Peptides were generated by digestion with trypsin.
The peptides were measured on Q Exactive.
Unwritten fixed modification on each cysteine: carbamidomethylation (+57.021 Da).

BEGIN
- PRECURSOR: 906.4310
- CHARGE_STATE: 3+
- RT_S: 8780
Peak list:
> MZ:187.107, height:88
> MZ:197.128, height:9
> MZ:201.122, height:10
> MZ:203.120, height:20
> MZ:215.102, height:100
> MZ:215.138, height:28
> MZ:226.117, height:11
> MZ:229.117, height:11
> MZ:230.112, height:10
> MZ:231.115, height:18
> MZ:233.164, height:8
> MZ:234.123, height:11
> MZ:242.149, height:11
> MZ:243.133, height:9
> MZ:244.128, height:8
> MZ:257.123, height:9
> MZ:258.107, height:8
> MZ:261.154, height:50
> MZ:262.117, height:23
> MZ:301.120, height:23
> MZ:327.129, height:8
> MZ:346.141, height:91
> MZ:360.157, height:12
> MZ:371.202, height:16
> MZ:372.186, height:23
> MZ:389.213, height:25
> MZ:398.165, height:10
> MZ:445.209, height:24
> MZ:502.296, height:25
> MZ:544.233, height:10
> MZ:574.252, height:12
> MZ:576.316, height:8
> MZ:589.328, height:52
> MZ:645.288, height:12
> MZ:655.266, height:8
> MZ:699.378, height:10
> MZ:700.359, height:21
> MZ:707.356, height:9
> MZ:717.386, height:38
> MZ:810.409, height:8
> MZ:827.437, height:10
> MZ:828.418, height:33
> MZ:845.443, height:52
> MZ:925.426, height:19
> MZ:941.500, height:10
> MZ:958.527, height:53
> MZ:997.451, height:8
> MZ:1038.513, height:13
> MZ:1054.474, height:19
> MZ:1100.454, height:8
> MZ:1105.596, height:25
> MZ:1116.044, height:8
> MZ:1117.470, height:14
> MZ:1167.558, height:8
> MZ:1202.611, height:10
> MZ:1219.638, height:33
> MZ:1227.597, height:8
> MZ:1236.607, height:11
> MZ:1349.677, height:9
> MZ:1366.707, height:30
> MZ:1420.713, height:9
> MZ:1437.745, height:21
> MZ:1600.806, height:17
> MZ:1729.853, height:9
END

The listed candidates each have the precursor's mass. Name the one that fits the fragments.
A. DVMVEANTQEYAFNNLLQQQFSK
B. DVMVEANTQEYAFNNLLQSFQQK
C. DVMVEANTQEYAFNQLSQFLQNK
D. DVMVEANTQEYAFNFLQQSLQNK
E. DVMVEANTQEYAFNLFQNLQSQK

Option D, DVMVEANTQEYAFNFLQQSLQNK.

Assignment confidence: 99%
Ions assigned: 187.11 is a2 | 201.12 is int(SL) | 203.12 is int(VM-CO) | 215.10 is b2 | 229.12 is int(VE) | 230.11 is int(TQ) | 231.12 is int(VM) | 234.12 is int(FN-CO) | 242.15 is int(LQ) | 244.13 is y2-NH3 | 257.12 is int(QQ) | 258.11 is int(QE) | 261.15 is y2 | 262.12 is int(FN) | 346.14 is b3 | 360.16 is int(MVE) | 371.20 is y3-H2O | 372.19 is y3-NH3 | 389.21 is y3 | 445.21 is b4 | 502.30 is y4 | 574.25 is b5 | 589.33 is y5 | 645.29 is b6 | 699.38 is y6-H2O | 700.36 is y6-NH3 | 717.39 is y6 | 827.44 is y7-H2O | 828.42 is y7-NH3 | 845.44 is y7 | 941.50 is y8-NH3 | 958.53 is y8 | 1100.45 is b10-NH3 | 1105.60 is y9 | 1117.47 is b10 | 1202.61 is y10-NH3 | 1219.64 is y10 | 1349.68 is y11-NH3 | 1366.71 is y11 | 1420.71 is y12-NH3 | 1437.75 is y12 | 1600.81 is y13 | 1729.85 is y14